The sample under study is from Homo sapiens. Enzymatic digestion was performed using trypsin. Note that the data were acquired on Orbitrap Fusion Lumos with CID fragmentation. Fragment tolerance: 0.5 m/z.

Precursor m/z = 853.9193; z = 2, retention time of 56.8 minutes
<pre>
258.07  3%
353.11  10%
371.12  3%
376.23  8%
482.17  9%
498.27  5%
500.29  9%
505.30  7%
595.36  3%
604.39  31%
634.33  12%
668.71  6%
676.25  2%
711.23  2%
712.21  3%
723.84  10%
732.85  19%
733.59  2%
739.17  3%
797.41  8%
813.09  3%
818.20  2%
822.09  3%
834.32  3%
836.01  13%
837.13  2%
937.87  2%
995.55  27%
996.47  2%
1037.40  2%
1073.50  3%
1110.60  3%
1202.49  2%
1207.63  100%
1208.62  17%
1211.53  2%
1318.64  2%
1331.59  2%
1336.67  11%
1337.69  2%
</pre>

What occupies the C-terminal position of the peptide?
Residue: lysine (K).

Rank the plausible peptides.
1) EIQEPDPTYEEK(+229.16) (confidence 99%)

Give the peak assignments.
* 1207.63 = y8
* 604.39 = y8^2
* 995.55 = y6
* 732.85 = y10^2
* 1208.62 = y8 isotope
* 634.33 = y3
* 1336.67 = y9
* 723.84 = y10-18^2
* 353.11 = b3-18
* 500.29 = b4
* 482.17 = b4-18
* 797.41 = y4
* 376.23 = y1
* 505.30 = y2
* 668.71 = y9^2
* 498.27 = y6^2
* 1073.50 = b9
* 595.36 = y8-18^2
* 1110.60 = y7
* 712.21 = b6
* 371.12 = b3
* 996.47 = y6 isotope
* 1331.59 = b11
* 1202.49 = b10
* 1337.69 = y9 isotope
* 1318.64 = y9-18

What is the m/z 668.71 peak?
The peak at m/z 668.71 is the ion y9^2, which here means the last 9 residues (EPDPTYEEK), charge 2+.